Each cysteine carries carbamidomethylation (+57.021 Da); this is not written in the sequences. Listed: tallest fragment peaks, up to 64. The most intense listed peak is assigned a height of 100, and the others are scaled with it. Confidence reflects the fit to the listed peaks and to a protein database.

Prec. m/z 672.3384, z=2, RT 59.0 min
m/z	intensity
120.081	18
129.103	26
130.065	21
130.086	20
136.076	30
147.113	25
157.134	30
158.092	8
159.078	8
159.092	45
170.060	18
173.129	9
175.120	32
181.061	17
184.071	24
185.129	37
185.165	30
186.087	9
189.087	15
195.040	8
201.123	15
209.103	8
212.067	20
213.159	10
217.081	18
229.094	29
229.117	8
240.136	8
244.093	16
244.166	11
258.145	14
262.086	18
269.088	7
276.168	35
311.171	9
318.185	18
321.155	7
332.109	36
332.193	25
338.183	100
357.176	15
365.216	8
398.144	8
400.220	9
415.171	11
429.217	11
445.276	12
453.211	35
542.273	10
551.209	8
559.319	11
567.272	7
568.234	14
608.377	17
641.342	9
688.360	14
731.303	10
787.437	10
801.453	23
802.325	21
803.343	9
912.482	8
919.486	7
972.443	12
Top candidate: NNWQLENIGQK
Posterior probability: 0.99
Mods: none | Chemical formula: C58H90N18O19 | Calculated mass: 1342.6630 Da | Matched intensity: 28% | Bond coverage: 8 of 10 | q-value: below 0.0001 | Protein match: Relaxase/mobilisation nuclease (PMIP38, B1VJ78) | Taxon: Proteus mirabilis | Residues the ladder does not order: G9-Q10
Peak annotations: y1-H2O 129.103 | y1-NH3 130.086 | y1 147.113 | immonium W 159.092 | b2-NH3 212.067 | b2 229.094 | y2-NH3 258.145 | y3 332.193 | internal-LEN 357.176 | b3-NH3 398.144 | b3 415.171 | y4 445.276 | internal-NWQL 542.273 | y5 559.319 | y6 688.360 | y7 801.453 | y8-NH3 912.482

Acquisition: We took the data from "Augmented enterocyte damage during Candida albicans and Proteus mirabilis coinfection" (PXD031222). Organisms in this study: Candida albicans and Proteus mirabilis HI4320. Conditions of this sample: strain: HI4320; medium: KBM cell culture medium; treatment: none (unconditioned medium); time: 5 h. Digestion was done with trypsin. Note that the instrument was Q Exactive HF.